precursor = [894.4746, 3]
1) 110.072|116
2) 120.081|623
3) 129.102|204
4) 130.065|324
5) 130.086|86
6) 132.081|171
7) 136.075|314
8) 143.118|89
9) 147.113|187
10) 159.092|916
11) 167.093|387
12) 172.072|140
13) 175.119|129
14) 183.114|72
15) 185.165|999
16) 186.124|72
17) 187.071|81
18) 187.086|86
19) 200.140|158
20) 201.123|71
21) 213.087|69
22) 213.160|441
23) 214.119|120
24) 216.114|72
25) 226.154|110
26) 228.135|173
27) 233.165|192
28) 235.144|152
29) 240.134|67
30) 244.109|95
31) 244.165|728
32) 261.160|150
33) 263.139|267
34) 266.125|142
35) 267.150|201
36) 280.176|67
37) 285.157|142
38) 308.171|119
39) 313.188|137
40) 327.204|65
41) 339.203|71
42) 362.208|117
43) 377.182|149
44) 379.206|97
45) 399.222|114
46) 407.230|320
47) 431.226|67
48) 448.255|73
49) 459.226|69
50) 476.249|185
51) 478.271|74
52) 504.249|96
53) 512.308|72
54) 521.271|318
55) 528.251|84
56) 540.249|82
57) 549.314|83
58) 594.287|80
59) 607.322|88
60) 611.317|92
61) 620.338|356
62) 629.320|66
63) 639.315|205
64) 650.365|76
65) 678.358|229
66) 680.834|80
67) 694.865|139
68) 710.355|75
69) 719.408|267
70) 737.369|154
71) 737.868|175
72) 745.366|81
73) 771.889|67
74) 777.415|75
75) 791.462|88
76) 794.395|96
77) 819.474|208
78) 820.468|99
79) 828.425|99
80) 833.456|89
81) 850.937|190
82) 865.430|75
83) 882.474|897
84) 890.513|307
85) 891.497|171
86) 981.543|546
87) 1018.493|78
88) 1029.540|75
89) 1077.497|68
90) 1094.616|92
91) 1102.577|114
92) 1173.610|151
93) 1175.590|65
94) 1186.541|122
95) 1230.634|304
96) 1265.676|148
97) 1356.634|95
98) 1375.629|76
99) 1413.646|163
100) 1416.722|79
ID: LVEGILH[+57.0215]APDAGWGNLVYVVNYPK [likely]
Neutral mass: 2680.402 Da
Identified fragments: 147.113 (y1); 244.165 (y2); 407.230 (y3); 521.271 (y4); 620.338 (y5); 719.408 (y6); 882.474 (y7); 981.543 (y8); 1094.616 (y9); 1265.676 (y11); 213.160 (b2); 399.222 (b4); 512.308 (b5); 819.474 (b7); 890.513 (b8); 1102.577 (b10); 1173.610 (b11); 1230.634 (b12); 1416.722 (b13); 737.369 (b14^2+); 794.395 (b15^2+); 850.937 (b16^2+); 129.102 (y1-H2O); 130.086 (y1-NH3); 226.154 (y2-H2O); 504.249 (y4-NH3); 865.430 (y7-NH3); 185.165 (a2); 172.072 (GN internal); 186.124 (VN-CO internal); 187.071 (EG internal); 200.140 (NL-CO internal); 213.087 (PD internal); 214.119 (VN internal); 216.114 (GW-CO internal); 228.135 (NL internal); 235.144 (VY-CO internal); 244.109 (GW internal); 263.139 (VY internal); 266.125 (H[+57.0215]A internal); 280.176 (LH[+57.0215]-CO internal); 285.157 (GNL internal); 308.171 (LH[+57.0215] internal); 313.188 (VVN internal); 327.204 (NLV internal); 362.208 (VYV internal); 377.182 (VNY internal); 379.206 (LH[+57.0215]A internal); 476.249 (YVVN internal); 110.072 (imm. H); 136.075 (imm. Y); 159.092 (imm. W); 737.868 (b14^2+ isotope)

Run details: Species in the dataset: Escherichia coli and Homo sapiens. Sample conditions: strain: HEK-293; material: cells; method: Q Exactive, data-dependent HCD, unlabeled. Digestion protease: trypsin. For these spectra the fragmentation method was HCD.